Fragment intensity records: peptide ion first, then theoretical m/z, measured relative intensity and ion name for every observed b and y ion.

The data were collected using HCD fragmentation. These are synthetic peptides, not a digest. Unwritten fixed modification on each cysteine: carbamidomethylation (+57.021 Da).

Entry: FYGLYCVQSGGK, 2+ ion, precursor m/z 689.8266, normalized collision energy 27
    147.1128 | 2 (y1)
    204.1343 | 2 (y2)
    261.1557 | 6 (y3)
    311.1390 | 36 (b2)
    348.1878 | 15 (y4)
    368.1605 | 66 (b3)
    449.7080 | 8 (y8^2)
    476.2463 | 13 (y5)
    481.2445 | 10 (b4)
    506.2500 | 2 (y9^2)
    534.7607 | 3 (y10^2)
    575.3148 | 15 (y6)
    616.2924 | 17 (y11^2)
    644.3079 | 3 (b5)
    735.3454 | 45 (y7)
    804.3385 | 1 (b6)
    898.4088 | 85 (y8)
    903.4069 | 1 (b7)
    1011.4928 | 13 (y9)
    1031.4656 | 1 (b8)
    1068.5143 | 100 (y10)
    1231.5776 | 6 (y11)

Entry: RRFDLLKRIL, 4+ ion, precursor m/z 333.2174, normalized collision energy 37
    132.1019 | 2 (y1)
    157.1084 | 8 (b2^2)
    230.6426 | 2 (b3^2)
    245.1860 | 1 (y2)
    288.1561 | 100 (b4^2)
    313.2095 | 2 (b2)
    344.6981 | 3 (b5^2)
    362.5612 | 1 (b8^3)
    401.2401 | 1 (b6^2)
    401.2871 | 8 (y3)
    460.2779 | 1 (b3)
    465.2876 | 2 (b7^2)
    529.3820 | 12 (y4)
    575.3049 | 2 (b4)
    642.4661 | 2 (y5)
    688.3889 | 1 (b5)
    801.4730 | 1 (b6)

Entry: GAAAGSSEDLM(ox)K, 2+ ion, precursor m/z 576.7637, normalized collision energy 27
    129.0659 | 16 (b2)
    147.1128 | 6 (y1)
    200.1030 | 69 (b3)
    271.1401 | 28 (b4)
    294.1482 | 8 (y2)
    328.1616 | 8 (b5)
    407.2323 | 6 (y3)
    413.1866 | 3 (y7^2)
    415.1936 | 3 (b6)
    441.6973 | 4 (y8^2)
    477.2159 | 13 (y9^2)
    512.7344 | 19 (y10^2)
    522.2592 | 6 (y4)
    548.2530 | 1 (y11^2)
    631.2682 | 1 (b8)
    651.3018 | 7 (y5)
    738.3339 | 25 (y6)
    825.3658 | 26 (y7)
    882.3873 | 100 (y8)
    953.4244 | 36 (y9)
    1024.4615 | 7 (y10)

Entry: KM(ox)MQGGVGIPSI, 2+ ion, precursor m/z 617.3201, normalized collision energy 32
    132.1019 | 3 (y1)
    219.1339 | 13 (y2)
    316.1867 | 100 (y3)
    374.6777 | 1 (b7^2)
    403.1884 | 2 (b8^2)
    407.1781 | 1 (b3)
    429.2708 | 1 (y4)
    459.7304 | 1 (b9^2)
    508.2568 | 1 (b10^2)
    535.2367 | 1 (b4)
    592.2582 | 1 (b5)
    649.2796 | 1 (b6)
    748.3480 | 4 (b7)
    805.3695 | 9 (b8)
    827.4622 | 1 (y9)
    918.4536 | 35 (b9)
    1102.5383 | 1 (b11)

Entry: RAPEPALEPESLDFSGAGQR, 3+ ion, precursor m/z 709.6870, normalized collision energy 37
    175.1190 | 44 (y1)
    276.1505 | 9 (b5^2)
    431.2361 | 9 (y4)
    454.2408 | 46 (b4)
    488.2576 | 31 (y5)
    575.2896 | 57 (y6)
    622.3307 | 73 (b6)
    722.3580 | 64 (y7)
    735.4148 | 46 (b7)
    837.3849 | 57 (y8)
    864.4574 | 100 (b8)
    950.4578 | 17 (y18^2)
    950.4690 | 17 (y9)
    1037.5011 | 39 (y10)
    1166.5437 | 19 (y11)
    1263.5964 | 43 (y12)